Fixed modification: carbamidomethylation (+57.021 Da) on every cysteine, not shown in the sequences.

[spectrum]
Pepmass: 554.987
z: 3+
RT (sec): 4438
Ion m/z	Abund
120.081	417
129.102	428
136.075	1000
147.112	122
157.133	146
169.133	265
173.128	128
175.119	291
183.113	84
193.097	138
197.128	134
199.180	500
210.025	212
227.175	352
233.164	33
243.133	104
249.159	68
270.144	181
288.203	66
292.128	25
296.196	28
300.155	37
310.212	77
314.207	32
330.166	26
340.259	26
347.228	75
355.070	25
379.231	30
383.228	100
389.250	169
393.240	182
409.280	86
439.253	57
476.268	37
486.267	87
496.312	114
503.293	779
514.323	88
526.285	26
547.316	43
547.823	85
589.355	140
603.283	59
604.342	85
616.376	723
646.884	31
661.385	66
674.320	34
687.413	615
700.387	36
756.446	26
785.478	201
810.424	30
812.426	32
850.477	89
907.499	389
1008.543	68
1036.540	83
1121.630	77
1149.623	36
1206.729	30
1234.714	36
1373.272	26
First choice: ILLSSLEGYAINTIR
Confidence: 99%
Chemical formula: C75H127N19O23; Matched intensity: 59%; Backbone bonds with an ion: 12 of 14; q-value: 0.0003; Residues whose order the peaks leave open: none
Explained peaks:
136.075	imm(Y)
175.119	y1
199.180	a2
227.175	b2
243.133	internal LE
288.203	y2
292.128	internal GYA
296.196	internal LLS-18
300.155	internal LEG
314.207	internal LLS
330.166	internal SLE
340.259	b3
389.250	y3
409.280	b4-18
486.267	y4-17
496.312	b5-18
503.293	y4
514.323	b5
616.376	y5
687.413	y6
756.446	b7
850.477	y7
907.499	y8
1036.540	y9
1149.623	y10

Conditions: Protease: trypsin. Acquisition was done on Q Exactive HF.